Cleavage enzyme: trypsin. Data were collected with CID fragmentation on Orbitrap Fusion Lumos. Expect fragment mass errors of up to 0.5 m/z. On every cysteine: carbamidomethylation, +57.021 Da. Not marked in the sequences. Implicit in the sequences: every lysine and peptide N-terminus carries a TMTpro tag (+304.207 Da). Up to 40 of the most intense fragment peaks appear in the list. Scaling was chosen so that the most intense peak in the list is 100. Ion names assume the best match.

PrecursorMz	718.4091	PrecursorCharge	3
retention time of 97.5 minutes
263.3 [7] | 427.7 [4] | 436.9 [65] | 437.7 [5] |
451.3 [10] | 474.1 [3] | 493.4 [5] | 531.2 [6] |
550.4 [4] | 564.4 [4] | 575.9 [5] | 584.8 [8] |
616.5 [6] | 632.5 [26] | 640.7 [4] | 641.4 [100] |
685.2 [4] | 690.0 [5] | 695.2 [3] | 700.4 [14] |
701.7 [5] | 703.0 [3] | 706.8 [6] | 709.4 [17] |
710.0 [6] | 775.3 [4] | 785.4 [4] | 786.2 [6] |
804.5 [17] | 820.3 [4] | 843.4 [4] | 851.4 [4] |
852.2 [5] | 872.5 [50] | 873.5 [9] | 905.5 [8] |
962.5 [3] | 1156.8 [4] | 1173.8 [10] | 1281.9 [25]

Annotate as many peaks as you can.
451.3: y1 +K, 564.4: y2 +L, 775.3: y4 +PN, 872.5: y5 +P, 436.9: y5^2+, 493.4: y6^2+ +L, 550.4: y7^2+ +N, 851.4: y13^2+, 1281.9: b9, 641.4: b9^2+, 690.0: b10^2+ +P, 575.9: b8-H2O^2+, 632.5: b9-H2O^2+, 584.8: b8^2+ or y8-H2O^2+, 873.5: y5 isotope

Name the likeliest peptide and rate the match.
  FDELSASNLPPNLK	very strong, 99%

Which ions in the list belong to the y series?
y1, y2, y4, y5, y6, y7 and y13.

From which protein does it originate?
Large ribosomal subunit protein mL50 (MRPL50, Q8N5N7), residues 140 to 153.

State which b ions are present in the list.
b9 and b10.

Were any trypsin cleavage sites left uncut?
Missed sites: 0.